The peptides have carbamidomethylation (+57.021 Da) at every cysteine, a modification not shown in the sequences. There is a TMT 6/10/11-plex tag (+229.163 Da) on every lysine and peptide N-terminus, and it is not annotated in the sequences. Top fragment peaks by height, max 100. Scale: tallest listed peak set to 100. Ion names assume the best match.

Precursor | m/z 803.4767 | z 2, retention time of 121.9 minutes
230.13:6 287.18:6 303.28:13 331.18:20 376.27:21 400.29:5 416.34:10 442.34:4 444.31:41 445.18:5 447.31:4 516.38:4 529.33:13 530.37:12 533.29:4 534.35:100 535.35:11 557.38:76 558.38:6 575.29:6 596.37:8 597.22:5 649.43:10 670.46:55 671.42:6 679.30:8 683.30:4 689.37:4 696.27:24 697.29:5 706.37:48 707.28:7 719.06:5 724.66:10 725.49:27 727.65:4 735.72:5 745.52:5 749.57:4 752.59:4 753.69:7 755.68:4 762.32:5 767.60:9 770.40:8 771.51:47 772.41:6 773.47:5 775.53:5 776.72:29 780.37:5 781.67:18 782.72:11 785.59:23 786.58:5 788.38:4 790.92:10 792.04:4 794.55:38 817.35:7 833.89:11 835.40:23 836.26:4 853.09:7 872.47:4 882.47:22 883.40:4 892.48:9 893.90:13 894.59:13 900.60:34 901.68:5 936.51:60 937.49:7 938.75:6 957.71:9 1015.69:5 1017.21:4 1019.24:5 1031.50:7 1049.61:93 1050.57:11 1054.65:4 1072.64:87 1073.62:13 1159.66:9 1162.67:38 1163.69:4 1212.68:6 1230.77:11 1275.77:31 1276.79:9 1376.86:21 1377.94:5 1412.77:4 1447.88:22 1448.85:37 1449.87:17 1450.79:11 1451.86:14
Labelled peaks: y1 (376.27), y2 (447.31), y3 (534.35), y4 (649.43), y5 (706.37), y6 (835.40), y7 (936.51), y8 (1049.61), y9 (1162.67), y10 (1275.77), b1 (331.18), b2 (444.31), b3 (557.38), b4 (670.46), b5 (771.51), b6 (900.60), b7 (957.71), b8 (1072.64), b9 (1159.66), b10 (1230.77), y5-NH3 (689.37), y6-H2O (817.35), y8-H2O (1031.50), b6-H2O (882.47), b8-H2O (1054.65), b10-H2O (1212.68), a1 (303.28), a2 (416.34), a3 (529.33), prec-H2O^2 (794.55), b2 M+1 (445.18), y3 M+1 (535.35), b3 M+1 (558.38), b4 M+1 (671.42), y5 M+1 (707.28), b5 M+1 (772.41), y6 M+1 (836.26), b6-H2O M+1 (883.40), b6 M+1 (901.68), y7 M+1 (937.49), y8 M+1 (1050.57), b8 M+1 (1073.62), y9 M+1 (1163.69), y10 M+1 (1276.79)
First choice: TLILTEGDSAK
Probability: 0.99
Molecular formula: C65[13C]8H126N14[15N]2O23
Bonds covered: 10 of 10
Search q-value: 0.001
Cleavage: one end was not made by the enzyme
Stretches of unproven order: none

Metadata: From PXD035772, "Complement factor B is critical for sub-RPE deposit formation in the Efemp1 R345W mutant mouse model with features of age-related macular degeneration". Species of origin: Mus musculus. Enzymatic digestion was performed using trypsin. Fragmentation was carried out by CID, with Orbitrap Fusion Lumos as the instrument. Low-resolution MS/MS; allow 0.5 m/z on fragment masses.